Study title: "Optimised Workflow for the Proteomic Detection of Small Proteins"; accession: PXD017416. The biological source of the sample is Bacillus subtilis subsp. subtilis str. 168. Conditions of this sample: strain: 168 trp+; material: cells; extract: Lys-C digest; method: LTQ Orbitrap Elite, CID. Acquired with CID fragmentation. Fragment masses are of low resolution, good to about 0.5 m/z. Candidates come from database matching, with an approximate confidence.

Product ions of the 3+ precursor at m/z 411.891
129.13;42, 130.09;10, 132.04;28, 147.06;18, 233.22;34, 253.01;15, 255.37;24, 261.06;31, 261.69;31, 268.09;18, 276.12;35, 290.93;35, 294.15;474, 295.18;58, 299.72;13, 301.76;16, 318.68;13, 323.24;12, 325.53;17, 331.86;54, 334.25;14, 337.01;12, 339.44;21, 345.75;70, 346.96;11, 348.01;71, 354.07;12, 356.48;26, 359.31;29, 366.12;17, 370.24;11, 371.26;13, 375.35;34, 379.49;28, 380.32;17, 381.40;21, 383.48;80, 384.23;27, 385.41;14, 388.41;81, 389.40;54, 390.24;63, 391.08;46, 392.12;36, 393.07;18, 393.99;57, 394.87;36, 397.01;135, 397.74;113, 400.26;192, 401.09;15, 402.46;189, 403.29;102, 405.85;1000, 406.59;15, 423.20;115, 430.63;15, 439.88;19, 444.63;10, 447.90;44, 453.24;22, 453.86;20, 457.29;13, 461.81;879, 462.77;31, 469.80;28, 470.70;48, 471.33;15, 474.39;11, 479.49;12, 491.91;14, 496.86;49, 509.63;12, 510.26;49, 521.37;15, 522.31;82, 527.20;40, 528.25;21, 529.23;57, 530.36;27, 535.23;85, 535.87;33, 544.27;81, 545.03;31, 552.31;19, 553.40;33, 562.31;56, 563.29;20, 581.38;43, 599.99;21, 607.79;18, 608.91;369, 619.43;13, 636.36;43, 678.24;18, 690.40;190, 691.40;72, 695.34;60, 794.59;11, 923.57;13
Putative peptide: QLREANVEFK
Confidence: near certain, 99%
Modifications: none; Bond coverage: 7 of 9; Protein's organism: Bacillus subtilis; Measured neutral mass: 1232.651 Da
Peaks accounted for: 294.15 y2, 423.20 y3, 522.31 y4, 636.36 y5, 496.86 y8^2+, 553.40 y9^2+, 527.20 b4, 470.70 b8^2+, 129.13 y1-18, 690.40 y6-17, 510.26 b4-17, 461.81 b8-18^2+, 535.23 b9-18^2+, 544.27 b9^2+ or y9-18^2+, 405.85 precursor-18^3+, 691.40 y6-17 M+1